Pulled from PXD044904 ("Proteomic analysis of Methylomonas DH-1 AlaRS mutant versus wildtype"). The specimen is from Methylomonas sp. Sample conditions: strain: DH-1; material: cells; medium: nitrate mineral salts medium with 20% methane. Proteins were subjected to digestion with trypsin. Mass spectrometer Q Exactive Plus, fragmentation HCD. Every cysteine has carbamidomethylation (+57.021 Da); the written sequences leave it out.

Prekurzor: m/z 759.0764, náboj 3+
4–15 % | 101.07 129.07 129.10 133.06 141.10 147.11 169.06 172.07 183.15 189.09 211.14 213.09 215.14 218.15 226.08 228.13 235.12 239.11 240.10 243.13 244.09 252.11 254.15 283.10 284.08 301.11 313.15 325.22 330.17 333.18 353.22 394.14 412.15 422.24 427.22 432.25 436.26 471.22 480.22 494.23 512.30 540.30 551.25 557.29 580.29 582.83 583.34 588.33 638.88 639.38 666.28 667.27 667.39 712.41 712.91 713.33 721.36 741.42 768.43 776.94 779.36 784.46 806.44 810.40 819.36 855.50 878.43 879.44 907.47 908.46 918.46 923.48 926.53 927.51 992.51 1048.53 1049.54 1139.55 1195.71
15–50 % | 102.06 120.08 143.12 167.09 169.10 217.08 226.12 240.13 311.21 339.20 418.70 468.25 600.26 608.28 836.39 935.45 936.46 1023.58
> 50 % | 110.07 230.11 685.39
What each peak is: 685.39 (y7), 240.13 (internal PAA), 1023.58 (y11), 217.08 (b2), 600.26 (internal PQSSAE), 468.25 (internal PGVVD), 102.06 (imm E), 167.09 (y3²⁺), 339.20 (internal LPQ), 218.15 (y2), 254.15 (internal VPG), 512.30 (y11²⁺), 855.50 (y9), 189.09 (a2), 784.46 (y8), 313.15 (internal PQS), 330.17 (b3), 926.53 (y10), 333.18 (y3), 427.22 (b4), 353.22 (internal IPAA), 432.25 (y4), 1139.55 (b11), 588.33 (y6), 436.26 (internal PLPQ), 101.07 (imm Q), 540.30 (b5), 129.10 (y1-H2O), 992.51 (b10-H2O), 471.22 (internal PQSSA), 147.11 (y1)
Likeliest peptide: SELPLPQSSAEIPAAVPGVVDAK
Match confidence: 99%
Monoisotopic mass: 2274.2107 Da | Precursor error: -1.5 ppm | Share of listed intensity explained: 39% | Backbone bonds with an ion: 15 of 22 | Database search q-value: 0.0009 | Residues the ladder does not order: S1-E2, P6-E11, G18-V19